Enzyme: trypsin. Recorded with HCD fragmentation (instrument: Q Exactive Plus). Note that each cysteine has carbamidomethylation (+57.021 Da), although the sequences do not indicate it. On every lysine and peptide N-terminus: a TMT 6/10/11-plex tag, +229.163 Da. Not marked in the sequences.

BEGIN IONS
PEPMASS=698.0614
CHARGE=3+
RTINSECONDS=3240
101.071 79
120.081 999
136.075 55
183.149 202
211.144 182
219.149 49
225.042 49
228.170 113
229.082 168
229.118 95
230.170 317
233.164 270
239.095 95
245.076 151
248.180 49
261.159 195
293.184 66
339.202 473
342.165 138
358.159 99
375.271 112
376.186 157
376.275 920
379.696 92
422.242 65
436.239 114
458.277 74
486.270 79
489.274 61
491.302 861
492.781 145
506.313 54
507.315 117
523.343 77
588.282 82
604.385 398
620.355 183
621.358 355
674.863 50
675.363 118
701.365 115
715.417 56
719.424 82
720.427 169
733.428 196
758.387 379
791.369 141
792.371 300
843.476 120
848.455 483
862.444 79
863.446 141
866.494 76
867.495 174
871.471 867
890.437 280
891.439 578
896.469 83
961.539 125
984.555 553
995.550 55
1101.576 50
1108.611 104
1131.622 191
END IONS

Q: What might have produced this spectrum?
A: VEQDGIIFIDEIDK
Estimated confidence: very strong
Runners-up: none close

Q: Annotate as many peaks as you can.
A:
m/z 376.28: y1
m/z 491.30: y2
m/z 604.39: y3
m/z 733.43: y4
m/z 848.46: y5
m/z 961.54: y6
m/z 1108.61: y7
m/z 458.28: b2
m/z 701.37: b4
m/z 758.39: b5
m/z 871.47: b6
m/z 984.56: b7
m/z 1131.62: b8
m/z 715.42: y4-H2O
m/z 843.48: a6
m/z 229.12: int. ID
m/z 233.16: int. IF-CO
m/z 245.08: int. DE
m/z 261.16: int. IF
m/z 358.16: int. IDE
m/z 376.19: int. FID
m/z 101.07: imm. Q
m/z 120.08: imm. F
m/z 230.17: cleaved tag

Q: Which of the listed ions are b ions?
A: b2, b4, b5, b6, b7 and b8.